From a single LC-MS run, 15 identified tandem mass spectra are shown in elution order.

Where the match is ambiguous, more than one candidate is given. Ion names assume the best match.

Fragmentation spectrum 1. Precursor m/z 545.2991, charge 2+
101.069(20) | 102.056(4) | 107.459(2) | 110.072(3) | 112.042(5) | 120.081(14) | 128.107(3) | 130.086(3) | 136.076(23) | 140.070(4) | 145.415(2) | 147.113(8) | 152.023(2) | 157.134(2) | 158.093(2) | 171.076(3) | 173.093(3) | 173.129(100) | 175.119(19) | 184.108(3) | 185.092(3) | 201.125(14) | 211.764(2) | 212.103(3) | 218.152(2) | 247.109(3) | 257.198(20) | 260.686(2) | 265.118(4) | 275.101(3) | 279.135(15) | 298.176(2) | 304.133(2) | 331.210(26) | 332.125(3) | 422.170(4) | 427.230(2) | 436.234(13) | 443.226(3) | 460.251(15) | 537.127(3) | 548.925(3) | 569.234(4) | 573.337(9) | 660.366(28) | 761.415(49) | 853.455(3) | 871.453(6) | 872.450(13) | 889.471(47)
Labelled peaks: 175.119 (y1 +R), 331.210 (y3 +GV), 460.251 (y4 +E), 573.337 (y5 +L), 660.366 (y6 +S), 761.415 (y7 +T), 889.471 (y8 +Q), 201.125 (b2 +SI), 158.093 (y1-NH3), 443.226 (y4-NH3), 871.453 (y8-H2O), 872.450 (y8-NH3), 436.234 (y8-H2O++), 173.129 (a2), 102.056 (imm(E))
Peptide: SIQTSLEGVR
Confidence in the match: 99%
Theoretical neutral mass: 1088.5826 Da | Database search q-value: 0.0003

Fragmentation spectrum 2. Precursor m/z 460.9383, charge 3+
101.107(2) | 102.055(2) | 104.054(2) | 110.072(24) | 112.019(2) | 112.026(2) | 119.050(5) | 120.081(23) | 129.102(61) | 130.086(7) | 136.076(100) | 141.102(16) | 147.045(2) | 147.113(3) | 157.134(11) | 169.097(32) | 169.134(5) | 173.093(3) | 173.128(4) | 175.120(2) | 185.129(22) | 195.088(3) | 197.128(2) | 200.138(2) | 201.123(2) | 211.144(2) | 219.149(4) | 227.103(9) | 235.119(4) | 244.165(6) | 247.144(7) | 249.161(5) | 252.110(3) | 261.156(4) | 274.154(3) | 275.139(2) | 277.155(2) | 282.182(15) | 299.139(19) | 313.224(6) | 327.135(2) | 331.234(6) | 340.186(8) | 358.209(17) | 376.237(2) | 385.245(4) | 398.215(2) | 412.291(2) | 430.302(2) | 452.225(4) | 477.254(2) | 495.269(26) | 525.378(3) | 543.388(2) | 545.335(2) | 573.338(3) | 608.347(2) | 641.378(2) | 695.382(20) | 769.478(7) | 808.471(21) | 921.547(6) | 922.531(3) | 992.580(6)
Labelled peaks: 147.113 (y1 +K), 244.165 (y2 +P), 358.209 (y4 +GG), 495.269 (y5 +H), 608.347 (y6 +I), 695.382 (y7 +S), 808.471 (y8 +L), 921.547 (y9 +I), 992.580 (y10 +A), 573.338 (b5), 129.102 (y1-H2O), 130.086 (y1-NH3), 274.154 (b2-H2O), 275.139 (b2-NH3), 101.107 (a1), 141.102 (internal PA-CO), 157.134 (internal AI-CO), 169.097 (internal PA), 173.128 (internal LS-CO), 185.129 (internal AI), 195.088 (internal HG), 201.123 (internal LS), 252.110 (internal HGG), 282.182 (internal PAI), 385.245 (internal AILS), 110.072 (imm(H)), 136.076 (imm(Y))
Peptide: KYPAILSIHGGPK
Confidence in the match: 99%
Theoretical neutral mass: 1379.7925 Da | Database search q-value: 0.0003

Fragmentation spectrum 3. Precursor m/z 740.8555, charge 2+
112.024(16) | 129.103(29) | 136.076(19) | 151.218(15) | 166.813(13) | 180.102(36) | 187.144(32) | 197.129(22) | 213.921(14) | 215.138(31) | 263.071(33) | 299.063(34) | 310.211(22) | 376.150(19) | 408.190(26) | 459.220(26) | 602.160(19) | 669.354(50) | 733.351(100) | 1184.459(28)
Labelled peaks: 408.190 (y3 +M[+15.9949]NK), 733.351 (y6 +PLD), 215.138 (b2 +IT), 129.103 (y1-H2O), 459.220 (y4-CH4SO), 669.354 (y6-CH4SO), 197.129 (b2-H2O), 310.211 (b3-H2O), 187.144 (a2), 263.071 (internal M[+15.9949]D), 376.150 (internal LM[+15.9949]D)
Peptide: ITLM[+15.9949]DGTPLDM[+15.9949]NK
Confidence in the match: 90%
Theoretical neutral mass: 1479.6949 Da | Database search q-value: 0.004

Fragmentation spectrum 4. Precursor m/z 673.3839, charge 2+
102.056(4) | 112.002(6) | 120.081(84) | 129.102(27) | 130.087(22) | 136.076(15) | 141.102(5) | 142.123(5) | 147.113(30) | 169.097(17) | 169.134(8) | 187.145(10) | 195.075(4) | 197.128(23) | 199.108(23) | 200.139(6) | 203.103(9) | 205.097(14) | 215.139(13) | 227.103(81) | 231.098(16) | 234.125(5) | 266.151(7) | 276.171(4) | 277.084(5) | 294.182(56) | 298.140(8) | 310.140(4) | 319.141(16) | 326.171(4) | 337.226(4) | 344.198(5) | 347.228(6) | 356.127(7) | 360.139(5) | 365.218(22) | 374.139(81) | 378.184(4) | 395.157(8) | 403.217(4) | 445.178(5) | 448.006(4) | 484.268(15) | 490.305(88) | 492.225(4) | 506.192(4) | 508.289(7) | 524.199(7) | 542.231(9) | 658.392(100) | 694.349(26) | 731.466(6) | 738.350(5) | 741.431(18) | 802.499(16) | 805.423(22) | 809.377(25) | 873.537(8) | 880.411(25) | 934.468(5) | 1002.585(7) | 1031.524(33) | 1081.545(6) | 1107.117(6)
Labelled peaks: 147.113 (y1 +K), 347.228 (y3 +TV), 731.466 (y7), 802.499 (y8 +A), 873.537 (y9 +A), 1002.585 (y10 +E), 215.139 (b2 +IT), 129.102 (y1-H2O), 130.087 (y1-NH3), 197.128 (b2-H2O), 326.171 (b3-H2O), 187.145 (a2), 102.056 (imm(E))
Peptide: ITEEAASALLTVK
Confidence in the match: 90%
Theoretical neutral mass: 1344.7500 Da | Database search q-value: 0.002

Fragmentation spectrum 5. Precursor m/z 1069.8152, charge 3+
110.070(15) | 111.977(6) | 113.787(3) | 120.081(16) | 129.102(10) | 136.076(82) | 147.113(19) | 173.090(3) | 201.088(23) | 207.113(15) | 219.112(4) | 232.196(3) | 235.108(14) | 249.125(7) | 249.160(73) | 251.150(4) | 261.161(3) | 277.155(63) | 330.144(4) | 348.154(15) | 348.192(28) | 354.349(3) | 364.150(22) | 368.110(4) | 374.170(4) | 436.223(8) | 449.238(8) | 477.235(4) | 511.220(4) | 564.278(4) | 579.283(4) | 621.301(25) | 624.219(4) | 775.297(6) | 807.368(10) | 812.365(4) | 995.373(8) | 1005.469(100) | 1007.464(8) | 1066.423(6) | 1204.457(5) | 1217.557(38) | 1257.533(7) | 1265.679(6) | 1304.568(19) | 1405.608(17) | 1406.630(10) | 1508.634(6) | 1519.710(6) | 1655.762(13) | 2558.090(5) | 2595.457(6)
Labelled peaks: 147.113 (y1 +K), 436.223 (y4 +SAM), 564.278 (y6 +GA), 621.301 (y7 +G), 807.368 (y9 +GE), 1005.469 (y11 +PT), 1217.557 (y13 +PD), 1304.568 (y14 +S), 1655.762 (y17 +HLT), 277.155 (b2 +IY), 348.192 (b3 +A), 477.235 (b4 +E), 129.102 (y1-H2O), 249.160 (a2), 449.238 (a4), 173.090 (internal AE-CO), 201.088 (internal AE), 207.113 (internal YA-CO), 219.112 (internal FA), 235.108 (internal YA), 251.150 (internal HL), 330.144 (internal AEF-H2O), 348.154 (internal AEF), 364.150 (internal YAE), 511.220 (internal YAEF), 110.070 (imm(H)), 120.081 (imm(F)), 136.076 (imm(Y))
Peptide: IYAEFAGYGGSSDAYHLTSPDPTGEGGASAMK
Confidence in the match: 90%
Theoretical neutral mass: 3206.4139 Da | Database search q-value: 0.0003

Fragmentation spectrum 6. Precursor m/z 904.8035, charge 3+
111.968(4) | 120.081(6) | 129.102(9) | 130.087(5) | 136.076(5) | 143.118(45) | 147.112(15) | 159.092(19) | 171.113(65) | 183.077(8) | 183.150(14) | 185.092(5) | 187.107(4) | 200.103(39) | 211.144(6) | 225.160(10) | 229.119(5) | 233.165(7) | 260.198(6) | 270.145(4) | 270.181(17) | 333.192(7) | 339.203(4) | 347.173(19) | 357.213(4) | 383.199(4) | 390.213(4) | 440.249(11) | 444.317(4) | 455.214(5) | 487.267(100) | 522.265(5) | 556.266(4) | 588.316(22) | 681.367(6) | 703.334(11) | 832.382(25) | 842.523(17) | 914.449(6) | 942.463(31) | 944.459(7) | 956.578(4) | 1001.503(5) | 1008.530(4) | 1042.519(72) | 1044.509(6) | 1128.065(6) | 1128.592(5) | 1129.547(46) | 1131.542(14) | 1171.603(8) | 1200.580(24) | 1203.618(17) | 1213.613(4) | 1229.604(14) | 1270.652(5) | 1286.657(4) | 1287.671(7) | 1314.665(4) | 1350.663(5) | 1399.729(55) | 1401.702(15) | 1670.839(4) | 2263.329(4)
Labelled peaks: 147.112 (y1 +K), 333.192 (y2 +W), 390.213 (y3 +G), 487.267 (y4 +P), 588.316 (y5 +T), 703.334 (y6 +D), 832.382 (y7 +E), 1042.519 (y9 +PI), 1129.547 (y10 +S), 1200.580 (y11 +A), 1128.065 (y20++), 171.113 (b2 +AV), 270.181 (b3 +V), 357.213 (b4 +S), 1008.530 (b10), 1171.603 (b11 +Y), 1399.729 (b13 +VE), 129.102 (y1-H2O), 130.087 (y1-NH3), 556.266 (y10-H2O++), 1213.613 (y22-NH3++), 339.203 (b4-H2O), 440.249 (b5-H2O), 143.118 (a2), 183.150 (internal PI-CO), 185.092 (internal SP), 187.107 (internal VS), 211.144 (internal PI), 229.119 (internal VE), 455.214 (internal PIED), 136.076 (imm(Y)), 159.092 (imm(W))
Peptide: AVVSTPERPAYVEIASPIEDTPGWK
Confidence in the match: 99%
Theoretical neutral mass: 2711.3806 Da | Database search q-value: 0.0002

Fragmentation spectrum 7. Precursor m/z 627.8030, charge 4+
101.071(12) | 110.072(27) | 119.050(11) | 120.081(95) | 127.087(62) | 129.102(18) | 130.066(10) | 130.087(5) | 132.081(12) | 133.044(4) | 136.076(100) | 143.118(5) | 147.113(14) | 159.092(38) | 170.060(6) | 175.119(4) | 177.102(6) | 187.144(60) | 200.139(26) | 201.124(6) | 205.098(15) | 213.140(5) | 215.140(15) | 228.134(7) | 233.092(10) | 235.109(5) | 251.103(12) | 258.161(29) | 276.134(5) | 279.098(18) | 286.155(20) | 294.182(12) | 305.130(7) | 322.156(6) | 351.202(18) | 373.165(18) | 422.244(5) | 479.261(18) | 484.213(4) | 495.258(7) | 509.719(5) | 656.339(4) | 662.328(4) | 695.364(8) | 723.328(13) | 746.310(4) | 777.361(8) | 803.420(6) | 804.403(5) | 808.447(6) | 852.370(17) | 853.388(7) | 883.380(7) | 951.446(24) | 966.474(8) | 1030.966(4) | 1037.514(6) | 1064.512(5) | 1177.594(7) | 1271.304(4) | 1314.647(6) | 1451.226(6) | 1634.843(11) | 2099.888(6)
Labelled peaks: 147.113 (y1 +K), 294.182 (y2 +F), 351.202 (y3 +G), 422.244 (y4 +A), 479.261 (y5 +G), 723.328 (y7 +DE), 852.370 (y8 +E), 951.446 (y9 +V), 1064.512 (y10 +I), 1177.594 (y11 +L), 1314.647 (y12 +H), 286.155 (b2 +VW), 129.102 (y1-H2O), 130.087 (y1-NH3), 803.420 (y15-H2O++), 258.161 (a2), 177.102 (internal GF-CO), 205.098 (internal GF), 235.109 (internal FS), 251.103 (internal YD-CO), 276.134 (internal AGF), 279.098 (internal YD), 110.072 (imm(H)), 120.081 (imm(F)), 136.076 (imm(Y)), 159.092 (imm(W))
Peptide: VWYDFSSTHAHLIVEDEGAGFK
Confidence in the match: 99%
Theoretical neutral mass: 2507.1757 Da | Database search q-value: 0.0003

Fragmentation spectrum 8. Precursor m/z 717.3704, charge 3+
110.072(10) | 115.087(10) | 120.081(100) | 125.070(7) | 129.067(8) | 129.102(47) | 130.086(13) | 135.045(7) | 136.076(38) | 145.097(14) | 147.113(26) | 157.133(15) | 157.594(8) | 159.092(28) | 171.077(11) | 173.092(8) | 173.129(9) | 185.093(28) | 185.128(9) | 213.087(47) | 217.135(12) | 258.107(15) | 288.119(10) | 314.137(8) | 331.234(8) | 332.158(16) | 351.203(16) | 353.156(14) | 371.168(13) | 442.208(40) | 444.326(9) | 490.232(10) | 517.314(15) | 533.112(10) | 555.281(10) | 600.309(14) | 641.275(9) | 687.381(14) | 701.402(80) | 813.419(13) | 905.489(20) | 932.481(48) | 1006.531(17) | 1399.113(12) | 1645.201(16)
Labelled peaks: 147.113 (y1 +K), 331.234 (y3 +AI), 517.314 (y4 +W), 701.402 (y6 +PS), 351.203 (y6++), 905.489 (y8 +GF), 1006.531 (y9 +T), 687.381 (b7), 932.481 (b10 +GST), 129.102 (y1-H2O), 130.086 (y1-NH3), 813.419 (b9-H2O), 157.133 (internal AI-CO), 185.093 (internal PS), 185.128 (internal AI), 213.087 (internal PD), 314.137 (internal TPD), 332.158 (internal PFS), 442.208 (internal PSWA), 120.081 (imm(F)), 159.092 (imm(W))
Peptide: KPFSLGGGSTPDTGFPSWAIK
Confidence in the match: 90%
Theoretical neutral mass: 2149.0844 Da | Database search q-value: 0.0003

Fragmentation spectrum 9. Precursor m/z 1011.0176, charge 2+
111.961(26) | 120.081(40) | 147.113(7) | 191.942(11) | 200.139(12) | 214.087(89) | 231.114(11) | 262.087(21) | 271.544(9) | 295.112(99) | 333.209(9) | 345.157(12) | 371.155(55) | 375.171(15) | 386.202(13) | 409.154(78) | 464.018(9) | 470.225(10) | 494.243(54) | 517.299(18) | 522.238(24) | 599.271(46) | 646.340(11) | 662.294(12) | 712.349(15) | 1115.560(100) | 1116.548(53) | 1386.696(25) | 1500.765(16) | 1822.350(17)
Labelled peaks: 147.113 (y1 +K), 517.299 (y4 +LEQ), 646.340 (y5 +E), 1115.560 (y10), 295.112 (b2 +FM[+15.9949]), 409.154 (b3 +N), 522.238 (b4 +I), 386.202 (y3-H2O), 231.114 (b2-CH4SO), 345.157 (b3-CH4SO), 494.243 (a4), 262.087 (internal M[+15.9949]N), 371.155 (internal PSGE), 375.171 (internal M[+15.9949]NI), 470.225 (internal PSGEV), 599.271 (internal PSGEVE), 120.081 (imm(F))
Peptide: FM[+15.9949]NIISALPSGEVELEQK
Confidence in the match: 90%
Theoretical neutral mass: 2020.0187 Da | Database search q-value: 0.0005

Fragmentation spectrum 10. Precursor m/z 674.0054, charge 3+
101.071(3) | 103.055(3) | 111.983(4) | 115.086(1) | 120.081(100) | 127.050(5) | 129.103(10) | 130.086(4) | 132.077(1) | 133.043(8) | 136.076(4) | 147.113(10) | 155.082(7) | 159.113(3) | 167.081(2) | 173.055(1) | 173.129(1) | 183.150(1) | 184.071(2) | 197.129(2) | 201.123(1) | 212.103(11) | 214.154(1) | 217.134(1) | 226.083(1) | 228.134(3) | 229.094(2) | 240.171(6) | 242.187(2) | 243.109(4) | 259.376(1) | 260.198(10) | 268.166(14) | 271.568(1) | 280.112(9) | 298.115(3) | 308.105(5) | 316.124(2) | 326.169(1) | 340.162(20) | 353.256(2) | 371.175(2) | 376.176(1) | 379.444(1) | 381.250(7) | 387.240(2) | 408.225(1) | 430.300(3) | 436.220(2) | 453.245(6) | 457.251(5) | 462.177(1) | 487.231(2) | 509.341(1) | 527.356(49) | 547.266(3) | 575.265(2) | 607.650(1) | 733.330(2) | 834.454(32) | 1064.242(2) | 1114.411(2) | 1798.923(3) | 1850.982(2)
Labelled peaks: 147.113 (y1 +K), 260.198 (y2 +L), 430.300 (y4 +GI), 527.356 (y5 +P), 834.454 (y7 +C[+57.0215]F), 173.055 (b2 +GD), 129.103 (y1-H2O), 130.086 (y1-NH3), 242.187 (y2-H2O), 155.082 (internal PG), 212.103 (internal PN), 228.134 (internal IN), 229.094 (internal NN), 243.109 (internal NQ), 268.166 (internal PGI), 280.112 (internal C[+57.0215]F-CO), 298.115 (internal NNS-H2O), 308.105 (internal C[+57.0215]F), 316.124 (internal NNS), 340.162 (internal PNQ), 381.250 (internal PGIL), 453.245 (internal PNQI), 462.177 (internal C[+57.0215]FPG), 487.231 (internal FPNQ), 101.071 (imm(Q)), 120.081 (imm(F)), 133.043 (imm(C(cam)))
Peptide: GDFPNQINNSVC[+57.0215]FPGILK
Confidence in the match: 90%
Theoretical neutral mass: 2018.9884 Da | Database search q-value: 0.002

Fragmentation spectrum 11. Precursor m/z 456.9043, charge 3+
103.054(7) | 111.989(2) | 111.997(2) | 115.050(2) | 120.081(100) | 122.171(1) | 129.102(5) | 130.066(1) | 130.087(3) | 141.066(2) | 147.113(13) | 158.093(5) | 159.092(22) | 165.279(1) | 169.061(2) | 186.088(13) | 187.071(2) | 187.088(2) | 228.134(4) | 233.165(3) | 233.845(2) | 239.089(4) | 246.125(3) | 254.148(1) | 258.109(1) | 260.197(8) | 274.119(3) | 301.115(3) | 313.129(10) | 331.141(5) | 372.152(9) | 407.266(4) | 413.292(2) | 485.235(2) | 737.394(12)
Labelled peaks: 147.113 (y1 +K), 260.197 (y2 +I), 407.266 (y3 +F), 737.394 (y6 +GSW), 228.134 (b2 +IN), 485.235 (b5 +ADA), 129.102 (y1-H2O), 130.087 (y1-NH3), 158.093 (internal NA-CO), 186.088 (internal NA), 187.071 (internal AD), 246.125 (internal SW-CO), 258.109 (internal ADA), 274.119 (internal SW), 301.115 (internal NAD), 313.129 (internal GSW-H2O), 331.141 (internal GSW), 372.152 (internal NADA), 120.081 (imm(F)), 159.092 (imm(W))
Peptide: INADAFGSWFIK
Confidence in the match: 99%
Theoretical neutral mass: 1367.6874 Da | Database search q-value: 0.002

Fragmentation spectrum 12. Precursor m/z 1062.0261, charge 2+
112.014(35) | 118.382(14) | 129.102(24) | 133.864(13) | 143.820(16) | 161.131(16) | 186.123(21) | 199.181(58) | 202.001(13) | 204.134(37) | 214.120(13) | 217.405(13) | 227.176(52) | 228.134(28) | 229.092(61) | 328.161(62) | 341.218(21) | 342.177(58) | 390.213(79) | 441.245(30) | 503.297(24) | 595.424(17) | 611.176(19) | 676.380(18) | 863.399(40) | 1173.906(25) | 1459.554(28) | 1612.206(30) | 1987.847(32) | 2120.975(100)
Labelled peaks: 204.134 (y2 +GK), 390.213 (y3 +W), 503.297 (y4 +I), 227.176 (b2 +IL), 341.218 (b3 +N), 129.102 (y1-H2O), 186.123 (y2-H2O), 199.181 (a2), 328.161 (internal NNV), 342.177 (internal LNN), 441.245 (internal LNNV)
Peptide: ILNNVFTANAMAAC[+57.0215]EIWGK
Confidence in the match: 90%
Theoretical neutral mass: 2122.0340 Da | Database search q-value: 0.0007

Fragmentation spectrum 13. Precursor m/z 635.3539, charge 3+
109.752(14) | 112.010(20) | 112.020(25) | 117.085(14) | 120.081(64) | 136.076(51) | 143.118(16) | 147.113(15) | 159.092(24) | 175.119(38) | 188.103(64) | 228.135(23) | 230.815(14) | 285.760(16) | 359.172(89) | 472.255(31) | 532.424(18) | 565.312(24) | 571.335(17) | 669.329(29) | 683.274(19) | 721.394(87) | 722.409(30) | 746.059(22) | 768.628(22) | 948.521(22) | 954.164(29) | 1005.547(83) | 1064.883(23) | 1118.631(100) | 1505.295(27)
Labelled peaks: 175.119 (y1 +R), 565.312 (y4 +NYI), 721.394 (y6 +GV), 948.521 (y9 +GGL), 1005.547 (y10 +G), 1118.631 (y11 +L), 669.329 (b6-H2O), 188.103 (a2), 228.135 (internal NI), 359.172 (internal PFN), 472.255 (internal PFNI), 120.081 (imm(F)), 136.076 (imm(Y))
Peptide: NTPFNIVLGGGLGVNYIR
Confidence in the match: 90%
Theoretical neutral mass: 1903.0316 Da | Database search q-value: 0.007

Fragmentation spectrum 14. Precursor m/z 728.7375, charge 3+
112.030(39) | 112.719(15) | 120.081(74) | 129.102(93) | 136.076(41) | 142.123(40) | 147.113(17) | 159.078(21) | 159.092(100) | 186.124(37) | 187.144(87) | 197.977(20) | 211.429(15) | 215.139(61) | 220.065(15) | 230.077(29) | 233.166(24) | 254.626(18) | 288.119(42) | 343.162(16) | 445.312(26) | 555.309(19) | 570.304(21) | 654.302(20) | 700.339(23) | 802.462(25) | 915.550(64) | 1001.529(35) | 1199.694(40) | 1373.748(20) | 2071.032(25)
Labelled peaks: 147.113 (y1 +K), 445.312 (y4 +GKL), 802.462 (y7 +IED), 915.550 (y8 +L), 1199.694 (y11 +ANV), 215.139 (b2 +IT), 700.339 (b7), 129.102 (y1-H2O), 187.144 (a2), 288.119 (internal TGE), 159.092 (imm(W))
Peptide: ITGEVAEWVANVLIEDGKLK
Confidence in the match: 90%
Theoretical neutral mass: 2183.1838 Da | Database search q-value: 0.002

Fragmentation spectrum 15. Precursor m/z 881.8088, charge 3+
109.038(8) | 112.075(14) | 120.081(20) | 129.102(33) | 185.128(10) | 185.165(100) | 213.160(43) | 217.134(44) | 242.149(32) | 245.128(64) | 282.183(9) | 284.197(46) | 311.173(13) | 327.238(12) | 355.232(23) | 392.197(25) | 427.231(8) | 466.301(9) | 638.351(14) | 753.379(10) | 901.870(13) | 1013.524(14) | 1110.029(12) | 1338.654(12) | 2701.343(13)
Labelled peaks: 638.351 (y5), 753.379 (y6 +D), 1013.524 (y8 +LF), 213.160 (b2 +VI), 284.197 (b3 +A), 355.232 (b4 +A), 129.102 (y1-H2O), 185.165 (a2), 327.238 (a4), 185.128 (internal IA), 217.134 (internal PF-CO), 242.149 (internal IQ), 245.128 (internal PF), 392.197 (internal PFF), 120.081 (imm(F))
Peptide: VIAAVSLPFFTGDAIQLFDEAYKK
Confidence in the match: 90%
Theoretical neutral mass: 2642.3996 Da | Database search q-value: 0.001

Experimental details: The proteins were cleaved with trypsin. The mass spectrometer used for acquisition was Q Exactive.